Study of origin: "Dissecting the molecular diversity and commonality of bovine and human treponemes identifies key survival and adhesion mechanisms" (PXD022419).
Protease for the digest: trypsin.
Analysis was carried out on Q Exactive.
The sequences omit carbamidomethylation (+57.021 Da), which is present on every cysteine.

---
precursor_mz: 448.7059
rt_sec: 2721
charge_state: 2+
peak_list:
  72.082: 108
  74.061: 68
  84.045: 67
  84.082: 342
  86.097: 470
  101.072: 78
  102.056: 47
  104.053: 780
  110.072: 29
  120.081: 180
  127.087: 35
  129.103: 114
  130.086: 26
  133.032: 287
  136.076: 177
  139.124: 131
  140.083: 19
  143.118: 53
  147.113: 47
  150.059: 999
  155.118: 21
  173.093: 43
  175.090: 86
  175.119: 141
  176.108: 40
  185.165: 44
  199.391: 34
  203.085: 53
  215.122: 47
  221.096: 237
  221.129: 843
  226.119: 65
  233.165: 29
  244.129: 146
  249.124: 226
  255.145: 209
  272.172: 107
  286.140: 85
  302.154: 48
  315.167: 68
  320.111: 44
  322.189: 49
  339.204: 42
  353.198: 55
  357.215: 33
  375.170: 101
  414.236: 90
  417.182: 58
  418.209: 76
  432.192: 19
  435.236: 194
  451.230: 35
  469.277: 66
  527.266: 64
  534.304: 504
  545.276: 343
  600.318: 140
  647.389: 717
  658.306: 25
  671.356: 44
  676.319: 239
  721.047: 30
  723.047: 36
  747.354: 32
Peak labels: y1 150.059; y2 221.096; b2 244.129; b3 357.215; b4 414.236; b5 545.276; b6 676.319; b7 747.354; y2-18 203.085; b2-18 226.119; b3-18 339.204; b5-18 527.266; b6-18 658.306; int DLG 286.140; int LGM 302.154; int GMM 320.111; int DLGM 417.182; imm K-17 84.082; imm L/I 86.097; imm M 104.053
Peptide candidates:
#1 KDLGMMAM [99%]
PTMs: none
Chemical formula: C36H65N9O11S3
Cleavages seen: 6 of 7
Measured neutral mass: 895.397 Da